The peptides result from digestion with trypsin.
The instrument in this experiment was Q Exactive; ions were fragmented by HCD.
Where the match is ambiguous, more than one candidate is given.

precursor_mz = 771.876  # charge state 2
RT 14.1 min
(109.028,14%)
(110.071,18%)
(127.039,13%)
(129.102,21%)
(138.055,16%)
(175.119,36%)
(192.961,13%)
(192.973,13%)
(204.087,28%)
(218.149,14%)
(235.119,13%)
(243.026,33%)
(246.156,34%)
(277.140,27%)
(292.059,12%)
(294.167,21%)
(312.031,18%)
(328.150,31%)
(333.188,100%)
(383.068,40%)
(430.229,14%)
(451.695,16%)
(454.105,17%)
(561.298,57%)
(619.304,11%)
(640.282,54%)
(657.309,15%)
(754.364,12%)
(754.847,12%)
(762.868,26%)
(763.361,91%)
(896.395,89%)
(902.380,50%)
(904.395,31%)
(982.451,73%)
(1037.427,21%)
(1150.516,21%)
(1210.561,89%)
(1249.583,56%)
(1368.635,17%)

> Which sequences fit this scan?
#1 HRVIGSGC[Carbamidomethyl]N[Deamidated]LDSAR (confidence 0.99)

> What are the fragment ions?
y3 333.188, parent-17^2 763.361, b11 1210.561, b9 982.451, y5 561.298, y12 1249.583, y1 175.119, y2 246.156, b2-17 277.140, parent-18^2 762.868, y11 1150.516, b2 294.167, y10 1037.427, imm. H 110.071, b13 1368.635

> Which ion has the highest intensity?
Assignment for m/z 333.188: y3, i.e. the last 3 residues (SAR), charge 1+.

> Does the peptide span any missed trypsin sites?
Number missed: 1, directly after R2.